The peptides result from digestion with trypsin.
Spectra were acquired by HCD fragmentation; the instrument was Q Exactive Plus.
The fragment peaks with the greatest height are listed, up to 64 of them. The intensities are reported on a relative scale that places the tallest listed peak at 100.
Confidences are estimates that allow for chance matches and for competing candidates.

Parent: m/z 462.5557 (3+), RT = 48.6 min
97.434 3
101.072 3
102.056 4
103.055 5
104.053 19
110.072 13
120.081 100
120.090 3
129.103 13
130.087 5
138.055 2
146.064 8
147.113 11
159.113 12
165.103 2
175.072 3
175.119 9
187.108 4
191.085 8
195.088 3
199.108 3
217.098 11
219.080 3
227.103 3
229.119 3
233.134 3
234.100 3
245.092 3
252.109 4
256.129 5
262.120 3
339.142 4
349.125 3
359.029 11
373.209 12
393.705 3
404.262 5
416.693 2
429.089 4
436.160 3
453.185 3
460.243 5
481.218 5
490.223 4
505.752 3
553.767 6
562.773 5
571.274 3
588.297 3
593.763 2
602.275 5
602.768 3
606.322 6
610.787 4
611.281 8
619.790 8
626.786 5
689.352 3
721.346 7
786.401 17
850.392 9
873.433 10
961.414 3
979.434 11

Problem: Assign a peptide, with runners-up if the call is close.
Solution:
1. FNGGHSPTQSPEK (99%)

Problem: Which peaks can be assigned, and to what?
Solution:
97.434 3 n/a
101.072 3 imm(Q)
102.056 4 imm(E)
103.055 5 n/a
104.053 19 n/a
110.072 13 imm(H)
120.081 100 imm(F)
120.090 3 n/a
129.103 13 y(1)-H2O
130.087 5 y(1)-NH3
138.055 2 n/a
146.064 8 n/a
147.113 11 y(1)
159.113 12 n/a
165.103 2 n/a
175.072 3 n/a
175.119 9 n/a
187.108 4 y(3) 2+
191.085 8 n/a
195.088 3 GH internal
199.108 3 PT internal
217.098 11 n/a
219.080 3 n/a
227.103 3 PE internal
229.119 3 n/a
233.134 3 n/a
234.100 3 n/a
245.092 3 b(2)-NH3
252.109 4 GGH internal
256.129 5 n/a
262.120 3 b(2)
339.142 4 GGHS internal
349.125 3 n/a
359.029 11 n/a
373.209 12 y(3)
393.705 3 y(7) 2+
404.262 5 n/a
416.693 2 n/a
429.089 4 n/a
436.160 3 n/a
453.185 3 n/a
460.243 5 y(4)
481.218 5 n/a
490.223 4 n/a
505.752 3 y(9) 2+
553.767 6 y(11)-H2O 2+
562.773 5 y(11) 2+
571.274 3 y(5)-NH3
588.297 3 y(5)
593.763 2 n/a
602.275 5 n/a
602.768 3 n/a
606.322 6 n/a
610.787 4 y(12)-H2O 2+
611.281 8 y(12)-NH3 2+
619.790 8 y(12) 2+
626.786 5 n/a
689.352 3 y(6)
721.346 7 n/a
786.401 17 y(7)
850.392 9 n/a
873.433 10 y(8)
961.414 3 n/a
979.434 11 n/a
Probable second peptide in the scan: MSSVEEDSDTKR (3+), giving 175.119 [y(1)], 219.080 [b(2)], 404.262 [y(3)], 606.322 [y(5)], 721.346 [y(6)], 850.392 [y(7)], 979.434 [y(8)]